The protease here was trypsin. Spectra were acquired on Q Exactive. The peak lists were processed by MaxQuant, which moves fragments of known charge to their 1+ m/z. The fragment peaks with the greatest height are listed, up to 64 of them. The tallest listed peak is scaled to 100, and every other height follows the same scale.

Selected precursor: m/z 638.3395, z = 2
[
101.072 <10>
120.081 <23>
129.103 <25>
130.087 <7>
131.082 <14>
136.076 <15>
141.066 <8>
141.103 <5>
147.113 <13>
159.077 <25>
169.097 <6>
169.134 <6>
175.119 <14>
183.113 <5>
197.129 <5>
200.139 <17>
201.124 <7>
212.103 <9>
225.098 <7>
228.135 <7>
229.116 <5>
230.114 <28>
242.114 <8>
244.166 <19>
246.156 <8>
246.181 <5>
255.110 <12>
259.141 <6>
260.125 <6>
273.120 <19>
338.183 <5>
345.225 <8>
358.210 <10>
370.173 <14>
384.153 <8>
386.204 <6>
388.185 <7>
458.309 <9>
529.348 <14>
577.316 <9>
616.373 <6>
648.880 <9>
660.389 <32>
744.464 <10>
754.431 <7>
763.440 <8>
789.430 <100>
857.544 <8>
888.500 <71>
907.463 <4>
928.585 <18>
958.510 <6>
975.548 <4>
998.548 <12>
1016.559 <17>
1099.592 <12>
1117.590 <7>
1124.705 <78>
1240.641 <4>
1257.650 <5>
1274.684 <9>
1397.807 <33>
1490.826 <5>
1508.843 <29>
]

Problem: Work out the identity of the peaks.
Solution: 175.119 [y_1+ +R]; 246.156 [y_2+ +A]; 345.225 [y_3+ +V]; 458.309 [y_4+ +L]; 529.348 [y_5+ +A]; 660.389 [y_6+ +M]; 789.430 [y_7+ +E]; 888.500 [y_8+ +V]; 1016.559 [y_9+ +Q]; 159.077 [b_2+ +SA]; 260.125 [b_3+ +T]; 388.185 [b_4+ +Q]; 998.548 [y_9-H2O+]; 1099.592 [y_10-H2O+]; 141.066 [b_2-H2O+]; 242.114 [b_3-H2O+]; 370.173 [b_4-H2O+]; 131.082 [a_2+]; 200.139 [internal QV-CO]; 212.103 [internal TQ-H2O]; 228.135 [internal QV]; 230.114 [internal TQ]; 101.072 [Q immonium]

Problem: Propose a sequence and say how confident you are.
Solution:
- SATQVEMALVAR, confident

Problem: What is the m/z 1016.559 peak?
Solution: The signal at m/z 1016.559 is annotated y_9+: the last 9 residues (QVEMALVAR), charge 1+.

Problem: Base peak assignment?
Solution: It is y_7+ at m/z 789.430: the last 7 residues (EMALVAR), charge 1+.

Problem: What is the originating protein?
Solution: Mu-adaptin 1, putative (Tb07.13M20.120, Q57YC8), residues 294 to 305.

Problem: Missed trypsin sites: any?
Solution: Count: 0.